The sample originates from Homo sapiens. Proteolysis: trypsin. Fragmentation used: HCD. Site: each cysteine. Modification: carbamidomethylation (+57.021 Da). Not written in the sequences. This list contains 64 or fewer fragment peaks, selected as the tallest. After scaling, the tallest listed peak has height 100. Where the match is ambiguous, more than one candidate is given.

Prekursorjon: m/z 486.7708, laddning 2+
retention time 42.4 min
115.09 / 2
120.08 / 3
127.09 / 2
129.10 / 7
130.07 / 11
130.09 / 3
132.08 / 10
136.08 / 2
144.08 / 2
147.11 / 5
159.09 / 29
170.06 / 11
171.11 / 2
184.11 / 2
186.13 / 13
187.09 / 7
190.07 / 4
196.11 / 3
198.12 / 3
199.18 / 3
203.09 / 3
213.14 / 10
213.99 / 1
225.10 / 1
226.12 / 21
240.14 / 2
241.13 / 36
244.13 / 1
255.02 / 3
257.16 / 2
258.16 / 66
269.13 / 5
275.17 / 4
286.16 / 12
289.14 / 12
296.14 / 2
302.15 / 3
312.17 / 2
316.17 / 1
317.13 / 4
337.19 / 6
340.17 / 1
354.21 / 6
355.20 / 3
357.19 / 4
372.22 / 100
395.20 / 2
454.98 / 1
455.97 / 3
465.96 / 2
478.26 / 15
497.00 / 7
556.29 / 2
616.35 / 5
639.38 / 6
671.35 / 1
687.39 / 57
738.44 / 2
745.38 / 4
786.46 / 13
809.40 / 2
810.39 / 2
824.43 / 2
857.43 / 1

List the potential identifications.
WVAMIPQK (0.99)

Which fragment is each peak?
m/z 147.11: y1
m/z 275.17: y2
m/z 372.22: y3
m/z 616.35: y5
m/z 687.39: y6
m/z 786.46: y7
m/z 286.16: b2
m/z 357.19: b3
m/z 129.10: y1-H2O
m/z 130.09: y1-NH3
m/z 257.16: y2-H2O
m/z 354.21: y3-H2O
m/z 355.20: y3-NH3
m/z 809.40: b7-NH3
m/z 258.16: a2
m/z 478.26: prec-NH3++
m/z 171.11: int(VA)
m/z 198.12: int(PQ-CO)
m/z 203.09: int(AM)
m/z 226.12: int(PQ)
m/z 302.15: int(VAM)
m/z 316.17: int(AMI)
m/z 159.09: immonium W